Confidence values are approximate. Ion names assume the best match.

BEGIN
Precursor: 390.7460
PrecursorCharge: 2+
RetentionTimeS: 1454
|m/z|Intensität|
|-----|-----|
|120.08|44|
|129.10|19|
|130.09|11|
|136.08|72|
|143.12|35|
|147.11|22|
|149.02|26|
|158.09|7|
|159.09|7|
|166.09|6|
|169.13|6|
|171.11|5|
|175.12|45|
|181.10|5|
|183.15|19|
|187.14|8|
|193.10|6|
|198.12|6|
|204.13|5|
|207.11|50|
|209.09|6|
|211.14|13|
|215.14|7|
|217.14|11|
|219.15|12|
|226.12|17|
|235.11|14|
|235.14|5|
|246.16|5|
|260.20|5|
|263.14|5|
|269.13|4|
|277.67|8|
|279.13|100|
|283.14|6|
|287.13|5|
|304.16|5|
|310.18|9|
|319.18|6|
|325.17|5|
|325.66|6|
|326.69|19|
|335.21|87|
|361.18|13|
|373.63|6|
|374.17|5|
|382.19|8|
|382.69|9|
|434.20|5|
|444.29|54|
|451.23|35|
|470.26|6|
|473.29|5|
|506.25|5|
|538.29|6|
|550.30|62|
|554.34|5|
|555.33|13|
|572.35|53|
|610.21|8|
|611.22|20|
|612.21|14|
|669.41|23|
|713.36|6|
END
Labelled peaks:
- y1-NH3, 158.09
- y1, 175.12
- y6++, 326.69
Leading candidate: KAGHLVR
Probability correct: 60%
Alternatives: KAHGLVR (confidence 15%); something unlisted (confidence 25%)
Observed mass: 779.477 Da

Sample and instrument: The sample analysed here came from Homo sapiens. The sample: strain: HBMEC (human brain microvascular endothelial cells). The digesting enzyme was trypsin. Run on Q Exactive HF, fragmented with HCD.